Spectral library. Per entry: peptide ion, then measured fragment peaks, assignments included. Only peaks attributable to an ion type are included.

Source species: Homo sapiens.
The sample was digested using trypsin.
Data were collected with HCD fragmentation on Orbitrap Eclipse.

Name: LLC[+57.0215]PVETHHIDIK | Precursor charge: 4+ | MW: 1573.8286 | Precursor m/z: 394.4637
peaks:
129.102=74 y1-H2O
130.086=44 y1-NH3
133.043=53 immonium C(cam)
147.112=87 y1
199.181=47 a2
227.173=15 b2
260.196=100 y2
313.187=17 y5²⁺
366.178=17 int HID
375.222=23 y3
387.207=34 b3
487.752=26 y8-H2O²⁺
594.821=23 y10²⁺
625.368=38 y5
Confidence in the match: firm

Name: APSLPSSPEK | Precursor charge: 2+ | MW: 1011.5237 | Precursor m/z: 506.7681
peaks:
129.102=30 y1-H2O
141.102=22 a2
147.113=9 y1
169.097=17 b2
185.092=12 int PS
238.119=8 b3-H2O
256.129=20 b3
322.667=10 y6²⁺
373.209=31 y3
471.248=31 y9²⁺
547.271=7 y5
644.324=100 y6
757.405=16 y7
826.435=7 y8-H2O
844.440=43 y8
Confidence in the match: firm